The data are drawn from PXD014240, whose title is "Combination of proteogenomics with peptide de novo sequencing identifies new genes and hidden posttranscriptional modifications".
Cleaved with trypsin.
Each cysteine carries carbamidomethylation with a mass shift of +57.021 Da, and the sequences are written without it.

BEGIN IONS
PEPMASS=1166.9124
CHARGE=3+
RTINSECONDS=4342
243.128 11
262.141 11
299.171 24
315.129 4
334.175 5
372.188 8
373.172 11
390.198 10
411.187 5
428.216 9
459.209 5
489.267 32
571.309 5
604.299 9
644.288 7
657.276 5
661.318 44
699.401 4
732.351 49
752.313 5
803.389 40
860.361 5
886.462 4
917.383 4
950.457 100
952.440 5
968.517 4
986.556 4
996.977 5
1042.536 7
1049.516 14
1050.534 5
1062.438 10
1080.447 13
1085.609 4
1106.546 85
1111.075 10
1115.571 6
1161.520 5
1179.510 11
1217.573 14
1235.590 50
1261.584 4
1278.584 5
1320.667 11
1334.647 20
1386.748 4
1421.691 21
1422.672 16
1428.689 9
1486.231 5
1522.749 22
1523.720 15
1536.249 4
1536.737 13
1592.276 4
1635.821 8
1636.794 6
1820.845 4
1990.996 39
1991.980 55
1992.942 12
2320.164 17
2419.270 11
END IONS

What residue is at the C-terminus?
Lysine, i.e. K.

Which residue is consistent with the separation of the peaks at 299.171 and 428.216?
With a residue mass of 129.043, glutamate (E) matches the gap of 129.045.

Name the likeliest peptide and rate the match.
GQLETDSEGYVVTKPGTTLTSVEGVFAAGDVQDK 99%

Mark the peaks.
{"262.141": "y2", "299.171": "b3", "315.129": "int(AAGD)", "372.188": "y3-H2O", "373.172": "y3-NH3", "390.198": "y3", "411.187": "b4-NH3", "428.216": "b4", "459.209": "int(LETD)", "489.267": "y4", "571.309": "int(PGTTLT)", "604.299": "y5", "644.288": "b6", "661.318": "y6", "732.351": "y7", "803.389": "y8", "860.361": "b8", "917.383": "b9", "950.457": "y9", "1049.516": "y10", "1062.438": "b10-H2O", "1080.447": "b10", "1106.546": "y11", "1111.075": "y22++", "1179.510": "b11", "1217.573": "y12-H2O", "1235.590": "y12", "1278.584": "b12", "1334.647": "y13", "1421.691": "y14", "1522.749": "y15", "1536.249": "y30++", "1592.276": "y31-NH3++", "1635.821": "y16", "1991.980": "y20", "2419.270": "y24"}

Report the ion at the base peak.
For m/z 950.457, the assignment is y9: the last 9 residues (FAAGDVQDK), charge 1+.

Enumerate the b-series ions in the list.
b3, b4, b6, b8, b9, b10, b11 and b12.